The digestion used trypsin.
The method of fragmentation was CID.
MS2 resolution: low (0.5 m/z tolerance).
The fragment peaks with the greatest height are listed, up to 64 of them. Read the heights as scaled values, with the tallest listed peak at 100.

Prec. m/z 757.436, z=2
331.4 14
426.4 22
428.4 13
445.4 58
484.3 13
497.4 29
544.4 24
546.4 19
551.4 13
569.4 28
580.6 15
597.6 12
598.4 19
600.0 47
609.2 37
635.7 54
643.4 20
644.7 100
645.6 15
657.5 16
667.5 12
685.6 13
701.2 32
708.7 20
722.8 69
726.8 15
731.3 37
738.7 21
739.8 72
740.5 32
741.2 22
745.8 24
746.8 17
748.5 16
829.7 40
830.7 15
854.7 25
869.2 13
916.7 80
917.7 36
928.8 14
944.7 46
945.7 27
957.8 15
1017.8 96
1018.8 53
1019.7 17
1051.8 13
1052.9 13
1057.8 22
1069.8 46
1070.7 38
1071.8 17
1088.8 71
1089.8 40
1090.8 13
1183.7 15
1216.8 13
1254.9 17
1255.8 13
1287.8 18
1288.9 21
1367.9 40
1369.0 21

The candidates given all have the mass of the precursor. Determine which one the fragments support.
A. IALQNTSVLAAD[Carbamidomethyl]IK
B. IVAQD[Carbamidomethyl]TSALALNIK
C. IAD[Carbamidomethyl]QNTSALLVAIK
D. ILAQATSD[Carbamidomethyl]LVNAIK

Option: D; peptide: ILAQATSD[Carbamidomethyl]LVNAIK.

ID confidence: 0.90
Matched peaks:
331.4: y3 +AIK
445.4: y4 +N
544.4: y5 +V
657.5: y6 +L
829.7: y7 +D[Carbamidomethyl]
916.7: y8 +S
1017.8: y9 +T
1088.8: y10 +A
1216.8: y11 +Q
609.2: y11++
1287.8: y12 +A
644.7: y12++
701.2: y13++ +L
426.4: b4
497.4: b5 +A
598.4: b6 +T
685.6: b7 +S
1069.8: b10 +D[Carbamidomethyl]LV
1183.7: b11 +N
1254.9: b12 +A
1367.9: b13 +I
428.4: y4-NH3
580.6: b6-H2O
667.5: b7-H2O
1051.8: b10-H2O
748.5: p-H2O++
830.7: y7 isotope
917.7: y8 isotope
1018.8: y9 isotope
1070.7: b10 isotope
1089.8: y10 isotope
1255.8: b12 isotope
1369.0: b13 isotope